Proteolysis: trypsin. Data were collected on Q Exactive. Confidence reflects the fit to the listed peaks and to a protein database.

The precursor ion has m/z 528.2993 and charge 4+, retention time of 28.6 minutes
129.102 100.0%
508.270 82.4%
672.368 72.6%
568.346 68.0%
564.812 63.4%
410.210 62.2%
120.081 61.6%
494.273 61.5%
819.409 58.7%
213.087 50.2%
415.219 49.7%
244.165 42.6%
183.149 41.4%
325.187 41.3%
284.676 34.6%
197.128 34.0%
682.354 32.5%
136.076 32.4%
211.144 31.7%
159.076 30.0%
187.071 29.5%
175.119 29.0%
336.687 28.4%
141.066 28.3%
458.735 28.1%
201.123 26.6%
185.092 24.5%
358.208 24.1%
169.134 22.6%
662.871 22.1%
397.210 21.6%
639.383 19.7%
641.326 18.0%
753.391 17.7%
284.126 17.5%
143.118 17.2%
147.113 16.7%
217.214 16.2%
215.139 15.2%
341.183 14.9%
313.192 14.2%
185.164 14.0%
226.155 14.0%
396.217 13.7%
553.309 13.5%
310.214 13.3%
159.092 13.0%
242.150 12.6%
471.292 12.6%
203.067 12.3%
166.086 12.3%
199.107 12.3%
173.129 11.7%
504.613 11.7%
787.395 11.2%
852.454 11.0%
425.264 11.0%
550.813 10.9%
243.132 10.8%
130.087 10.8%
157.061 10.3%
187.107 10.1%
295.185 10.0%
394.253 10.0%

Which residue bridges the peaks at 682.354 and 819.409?
Taking the difference yields 137.055, in agreement with histidine (H), residue mass 137.059.

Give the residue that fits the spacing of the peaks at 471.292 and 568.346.
The two peaks differ by 97.054; this matches proline (P), residue mass 97.053.

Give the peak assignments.
147.11: y1+ +K
244.17: y2+ +P
358.21: y3+ +N
471.29: y4+ +I
568.35: y5+ +P
284.68: y5++
639.38: y6+ +A
553.31: b5+
682.35: b6+ +E
819.41: b7+ +H
410.21: b7++
458.74: b8++ +P
508.27: b9++ +V
564.81: b10++ +L
129.10: y1-H2O+
130.09: y1-NH3+
226.16: y2-H2O+
341.18: y3-NH3+
852.45: y8-NH3+
120.08: b2-NH3++
662.87: b12-H2O++
310.21: PVL internal
325.19: PIN internal
397.21: VAPE internal
415.22: LTEA internal

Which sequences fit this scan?
RVAPEEHPVLLTEAPINPK [99%]